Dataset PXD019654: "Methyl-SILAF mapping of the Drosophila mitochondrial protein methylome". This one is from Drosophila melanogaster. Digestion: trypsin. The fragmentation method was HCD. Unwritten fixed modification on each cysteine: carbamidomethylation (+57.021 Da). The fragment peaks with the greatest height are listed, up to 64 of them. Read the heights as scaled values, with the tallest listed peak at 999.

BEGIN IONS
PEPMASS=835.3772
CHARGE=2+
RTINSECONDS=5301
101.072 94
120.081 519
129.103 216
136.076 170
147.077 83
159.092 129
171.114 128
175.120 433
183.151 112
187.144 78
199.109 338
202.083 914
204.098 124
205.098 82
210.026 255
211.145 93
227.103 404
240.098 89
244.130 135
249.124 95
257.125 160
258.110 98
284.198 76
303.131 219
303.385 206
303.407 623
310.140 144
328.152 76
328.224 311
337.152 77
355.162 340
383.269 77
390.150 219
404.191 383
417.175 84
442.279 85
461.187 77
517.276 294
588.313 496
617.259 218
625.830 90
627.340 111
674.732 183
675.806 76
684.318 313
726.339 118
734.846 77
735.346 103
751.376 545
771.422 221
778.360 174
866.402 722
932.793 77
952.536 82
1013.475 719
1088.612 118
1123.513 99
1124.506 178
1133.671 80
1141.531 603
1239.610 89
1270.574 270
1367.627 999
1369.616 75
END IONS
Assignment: SNTPEQFDYAINDR
ID confidence: secure, 99%
PTMs: none; Calculated monoisotopic mass: 1668.7380 Da; Bonds covered: 11 of 13; Protein match: ATPase family AAA domain-containing protein 3A homolog (bor, Q9VEX6); Residues: 459-472; Order not fixed by the main ion series: S1-N2, N12-D13
Fragment ions:
immonium Q	101.072
immonium F	120.081
immonium Y	136.076
int(TP-CO)	171.114
y1	175.120
int(TP)	199.109
b2	202.083
int(PE)	227.103
int(EQ-H2O)	240.098
int(EQ)	258.110
b3	303.131
int(TPE-H2O)	310.140
int(TPE)	328.152
int(PEQ-H2O)	337.152
int(PEQ)	355.162
y3	404.191
y4	517.276
y5	588.313
int(PEQFD)	617.259
y11-NH3²⁺	675.806
y11²⁺	684.318
y12²⁺	734.846
y12²⁺ M+1	735.346
y6	751.376
y7	866.402
y8	1013.475
y9-H2O	1123.513
y9-NH3	1124.506
y9	1141.531
y10	1270.574
y11	1367.627